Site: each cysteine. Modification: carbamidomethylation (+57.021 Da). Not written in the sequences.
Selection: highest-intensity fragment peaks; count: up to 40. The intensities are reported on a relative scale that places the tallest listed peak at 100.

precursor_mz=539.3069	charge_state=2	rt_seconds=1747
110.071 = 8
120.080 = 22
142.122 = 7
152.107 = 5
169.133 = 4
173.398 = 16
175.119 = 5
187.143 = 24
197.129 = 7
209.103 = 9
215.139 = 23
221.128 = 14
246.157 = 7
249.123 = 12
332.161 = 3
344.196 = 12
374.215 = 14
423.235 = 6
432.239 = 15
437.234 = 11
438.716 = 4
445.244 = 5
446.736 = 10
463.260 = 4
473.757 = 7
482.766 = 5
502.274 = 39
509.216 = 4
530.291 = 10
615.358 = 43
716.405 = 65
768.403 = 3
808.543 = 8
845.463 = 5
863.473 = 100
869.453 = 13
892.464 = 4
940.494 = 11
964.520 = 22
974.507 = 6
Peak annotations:
ion	m/z
y7	863.473
y6	716.405
y5	615.358
y4	502.274
a2	187.143
b2	215.139
y8	964.520
imm. F	120.080
y7²⁺	432.239
internal-TF-CO	221.128
y3	374.215
internal-TF	249.123
b3-H2O	344.196
y8-H2O²⁺	473.757
y2	246.157
b2-H2O	197.129
y7-H2O²⁺	423.235
y8²⁺	482.766
y1	175.119
y7-H2O	845.463
b4-H2O	445.244
b4	463.260
Matches:
* LTFTLQQAR (confidence 0.99)
Modified residues: none; Chemical formula: C48H80N14O14; Bond coverage: 8 of 8; Source protein: AAA ATPase forming ring-shaped complexes (mpa, A0A0D8FXC0); Residues: 65-73; Taxon: Ferrimicrobium acidiphilum; Observed mass: 1076.599 Da

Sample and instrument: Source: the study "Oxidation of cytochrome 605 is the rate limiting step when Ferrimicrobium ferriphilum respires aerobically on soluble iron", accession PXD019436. Source organism: Ferrimicrobium acidiphilum DSM 19497. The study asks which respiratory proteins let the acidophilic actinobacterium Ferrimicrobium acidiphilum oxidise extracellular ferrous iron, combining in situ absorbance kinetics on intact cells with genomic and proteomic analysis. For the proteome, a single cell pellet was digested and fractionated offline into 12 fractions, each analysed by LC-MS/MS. Conditions of this sample: run type: fraction series; strain: DSM 19497; material: cells; fraction: basic reverse phase fraction 11. Proteins were digested with trypsin. Peptides were fragmented with HCD and the spectra were recorded on Orbitrap Fusion.